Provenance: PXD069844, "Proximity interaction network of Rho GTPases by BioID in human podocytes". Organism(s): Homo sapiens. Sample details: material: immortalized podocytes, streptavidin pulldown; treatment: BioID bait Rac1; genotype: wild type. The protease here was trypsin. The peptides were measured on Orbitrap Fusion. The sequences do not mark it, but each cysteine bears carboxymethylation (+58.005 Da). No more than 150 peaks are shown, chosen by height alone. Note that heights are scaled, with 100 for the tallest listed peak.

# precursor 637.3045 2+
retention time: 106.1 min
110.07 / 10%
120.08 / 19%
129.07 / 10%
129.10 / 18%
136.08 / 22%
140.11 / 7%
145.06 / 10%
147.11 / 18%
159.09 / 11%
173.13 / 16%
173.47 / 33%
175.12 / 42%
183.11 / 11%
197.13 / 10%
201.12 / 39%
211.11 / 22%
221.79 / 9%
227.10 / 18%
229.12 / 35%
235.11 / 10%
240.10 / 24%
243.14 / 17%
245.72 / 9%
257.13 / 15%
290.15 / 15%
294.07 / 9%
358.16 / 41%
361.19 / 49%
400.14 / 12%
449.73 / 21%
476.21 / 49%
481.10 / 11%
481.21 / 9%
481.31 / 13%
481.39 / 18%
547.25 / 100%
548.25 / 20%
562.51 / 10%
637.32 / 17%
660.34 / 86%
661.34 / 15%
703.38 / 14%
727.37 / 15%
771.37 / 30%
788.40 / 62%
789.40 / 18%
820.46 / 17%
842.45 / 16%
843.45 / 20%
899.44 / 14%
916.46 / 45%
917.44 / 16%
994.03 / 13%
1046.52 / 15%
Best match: [Formyl]-SLEQQLADADR
Confidence in the match: highly likely
Mods: formylation on the N-terminus; Elemental formula: C51H84N16O22; Error: -0.1 ppm; Bonds covered: 9 of 10; Organism: Homo sapiens; Precursor neutral mass: 1272.594 Da; Order taken from the database: S1-L2
Fragment matches: 175.12 -> y1, 290.15 -> y2, 361.19 -> y3, 476.21 -> y4, 547.25 -> y5, 660.34 -> y6, 788.40 -> y7, 916.46 -> y8, 229.12 -> b2, 358.16 -> b3, 727.37 -> b6, 771.37 -> y7-NH3, 449.73 -> y8-H2O^2+, 211.11 -> b2-H2O, 201.12 -> a2, 243.14 -> internal LE, 257.13 -> internal QQ, 548.25 -> y5 isotope, 661.34 -> y6 isotope, 789.40 -> y7 isotope